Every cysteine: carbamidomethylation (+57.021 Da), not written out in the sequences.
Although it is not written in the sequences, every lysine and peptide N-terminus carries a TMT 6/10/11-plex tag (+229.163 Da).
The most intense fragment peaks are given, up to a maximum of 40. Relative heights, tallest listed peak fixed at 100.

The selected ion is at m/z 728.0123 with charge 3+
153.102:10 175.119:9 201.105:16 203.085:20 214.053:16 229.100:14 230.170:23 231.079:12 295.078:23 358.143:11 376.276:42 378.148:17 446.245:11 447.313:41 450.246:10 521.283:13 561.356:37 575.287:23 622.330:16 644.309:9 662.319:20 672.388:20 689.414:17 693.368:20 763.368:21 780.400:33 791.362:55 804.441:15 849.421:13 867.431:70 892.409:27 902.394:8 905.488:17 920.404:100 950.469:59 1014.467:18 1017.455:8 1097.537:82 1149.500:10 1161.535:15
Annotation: y1 +K (376.276), y2 +A (447.313), y3 +N (561.356), y4 +Q (689.414), y5 +D (804.441), y6 +T (905.488), b2 +SE (446.245), b3 +E (575.287), b4 +S (662.319), b5 +E (791.362), b6 +E (920.404), b7 +P (1017.455), y4-NH3 (672.388), b4-H2O (644.309), b6-H2O (902.394), a5 (763.368), a6 (892.409), internal PM-CO (201.105), internal PM (229.100), internal EPM (358.143), tag ion (230.170)
Shortlist:
#1 SEESEEPMETDQNAK | 99%
Theoretical neutral mass: 2181.0149 Da | Precursor error: +0.1 ppm | Matched intensity: 53% | Backbone bonds with an ion: 12 of 14 | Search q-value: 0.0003 | Protein match: Heat shock 70 kDa protein 4 (Hspa4, Q61316) | Location: 503-517 | Residues the ladder does not order: S1-E2, M8-E9

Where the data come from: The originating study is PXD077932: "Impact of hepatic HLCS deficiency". The sample under study is from Mus musculus. Recorded for this sample: run type: fraction series; material: liver; genotype: Hlcs floxed; time: 24 h fasted; tmt mix: eGFP-injected control and iCre-injected Hlcs liver knockout; fraction: 17. Peptides were generated by digestion with trypsin. The instrument was Orbitrap Fusion Lumos, and the fragmentation method was HCD.